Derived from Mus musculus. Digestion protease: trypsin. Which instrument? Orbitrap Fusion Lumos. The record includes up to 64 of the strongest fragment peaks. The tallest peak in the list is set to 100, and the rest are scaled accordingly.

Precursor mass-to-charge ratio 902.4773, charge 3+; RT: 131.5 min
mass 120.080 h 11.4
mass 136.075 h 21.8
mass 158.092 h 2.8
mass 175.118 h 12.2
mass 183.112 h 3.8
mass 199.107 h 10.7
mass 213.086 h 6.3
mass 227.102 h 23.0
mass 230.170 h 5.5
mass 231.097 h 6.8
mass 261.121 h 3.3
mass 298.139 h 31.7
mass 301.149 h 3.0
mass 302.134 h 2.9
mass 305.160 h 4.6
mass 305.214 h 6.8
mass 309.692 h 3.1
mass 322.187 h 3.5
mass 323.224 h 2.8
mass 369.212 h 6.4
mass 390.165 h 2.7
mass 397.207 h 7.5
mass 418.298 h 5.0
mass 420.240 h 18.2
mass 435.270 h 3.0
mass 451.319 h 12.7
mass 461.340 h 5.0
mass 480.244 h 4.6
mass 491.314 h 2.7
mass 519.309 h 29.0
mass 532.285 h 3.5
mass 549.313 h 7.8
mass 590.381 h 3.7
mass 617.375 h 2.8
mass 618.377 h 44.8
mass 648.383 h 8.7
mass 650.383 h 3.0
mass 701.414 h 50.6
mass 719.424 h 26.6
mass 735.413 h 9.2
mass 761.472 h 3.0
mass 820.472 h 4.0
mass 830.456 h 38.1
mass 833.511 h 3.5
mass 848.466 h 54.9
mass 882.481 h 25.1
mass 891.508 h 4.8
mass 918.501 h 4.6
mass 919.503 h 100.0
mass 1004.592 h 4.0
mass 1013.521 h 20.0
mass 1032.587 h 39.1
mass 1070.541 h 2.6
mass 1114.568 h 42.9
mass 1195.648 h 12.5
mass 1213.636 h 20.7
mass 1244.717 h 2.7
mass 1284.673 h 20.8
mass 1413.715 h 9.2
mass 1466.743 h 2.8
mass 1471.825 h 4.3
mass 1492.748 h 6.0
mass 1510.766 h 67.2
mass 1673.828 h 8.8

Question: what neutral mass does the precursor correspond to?
With 1.00728 as the proton mass, (m/z − 1.00728) × 3 = 2704.410 Da.

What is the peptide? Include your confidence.
* (tmtpro)-DVVTEAIYPEAVTMFSVNLFR [confident, 99%]

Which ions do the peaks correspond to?
120.080 immonium F, 136.075 immonium Y, 158.092 y1-NH3, 175.118 y1, 199.107 internal PE-CO, 213.086 internal TE-H2O, 227.102 internal PE, 231.097 internal TE, 261.121 internal YP, 298.139 internal PEA, 301.149 internal SVN, 302.134 internal TEA, 305.160 y2-NH3, 305.214 whole tag, 322.187 y2, 390.165 internal YPE, 397.207 internal PEAV, 420.240 b1, 435.270 y3, 491.314 a2, 519.309 b2, 532.285 y4-NH3, 549.313 y4, 590.381 a3, 618.377 b3, 648.383 y5, 701.414 b4-H2O, 719.424 b4, 735.413 y6, 820.472 a5, 830.456 b5-H2O, 848.466 b5, 882.481 y7, 891.508 a6, 919.503 b6, 1004.592 a7, 1013.521 y8, 1032.587 b7, 1114.568 y9, 1195.648 b8, 1213.636 y10, 1284.673 y11, 1413.715 y12, 1492.748 y13-H2O, 1510.766 y13, 1673.828 y14

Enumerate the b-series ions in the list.
b1, b2, b3, b4, b5, b6, b7 and b8.